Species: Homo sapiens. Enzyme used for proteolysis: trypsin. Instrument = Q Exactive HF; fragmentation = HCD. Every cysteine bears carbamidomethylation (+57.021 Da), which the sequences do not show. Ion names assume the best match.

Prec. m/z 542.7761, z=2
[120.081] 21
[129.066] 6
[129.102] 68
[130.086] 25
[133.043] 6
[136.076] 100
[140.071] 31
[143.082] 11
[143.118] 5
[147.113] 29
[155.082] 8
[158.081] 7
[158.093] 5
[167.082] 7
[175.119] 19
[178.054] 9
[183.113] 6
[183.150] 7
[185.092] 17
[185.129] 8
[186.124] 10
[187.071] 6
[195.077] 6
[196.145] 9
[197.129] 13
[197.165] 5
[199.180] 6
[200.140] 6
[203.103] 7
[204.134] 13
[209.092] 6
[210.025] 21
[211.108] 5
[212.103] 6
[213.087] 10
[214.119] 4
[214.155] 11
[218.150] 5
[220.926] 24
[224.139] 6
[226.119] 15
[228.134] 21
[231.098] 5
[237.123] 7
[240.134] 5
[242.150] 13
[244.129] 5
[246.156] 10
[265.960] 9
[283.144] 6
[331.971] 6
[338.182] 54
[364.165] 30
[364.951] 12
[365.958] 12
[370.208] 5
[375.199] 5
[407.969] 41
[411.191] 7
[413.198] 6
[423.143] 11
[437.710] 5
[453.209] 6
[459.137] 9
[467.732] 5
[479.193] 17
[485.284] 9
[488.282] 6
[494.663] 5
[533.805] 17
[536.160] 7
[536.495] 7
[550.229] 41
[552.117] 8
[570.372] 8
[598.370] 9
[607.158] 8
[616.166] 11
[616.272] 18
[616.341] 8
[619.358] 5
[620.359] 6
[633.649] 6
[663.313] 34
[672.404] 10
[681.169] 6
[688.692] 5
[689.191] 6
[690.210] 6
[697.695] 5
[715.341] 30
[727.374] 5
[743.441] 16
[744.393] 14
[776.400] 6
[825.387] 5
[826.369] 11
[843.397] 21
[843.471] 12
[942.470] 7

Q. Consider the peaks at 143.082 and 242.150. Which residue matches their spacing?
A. A gap of 99.068 fits valine (V), residue mass 99.068.

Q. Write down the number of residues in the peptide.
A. Peptide length = 9 residues.

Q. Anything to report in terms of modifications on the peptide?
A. Nope.

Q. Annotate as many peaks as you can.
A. 175.119 (y1), 338.182 (y2), 453.209 (y3), 616.272 (y4), 715.341 (y5), 843.397 (y6), 942.470 (y7), 143.082 (b2), 242.150 (b3), 370.208 (b4), 158.093 (y1-NH3), 825.387 (y6-H2O), 826.369 (y6-NH3), 413.198 (y6-H2O 2+), 224.139 (b3-H2O), 214.155 (a3), 136.076 (immonium Y)

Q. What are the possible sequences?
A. AAVQVYDYR
Reliability: 99%

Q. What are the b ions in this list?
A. b2, b3 and b4.

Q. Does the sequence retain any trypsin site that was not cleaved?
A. It has none.

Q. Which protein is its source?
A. Major vault protein (MVP, Q14764), residues 466 to 474.

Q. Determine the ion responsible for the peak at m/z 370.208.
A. m/z 370.208 is labelled b4, which refers to the first 4 residues (AAVQ), charge 1+.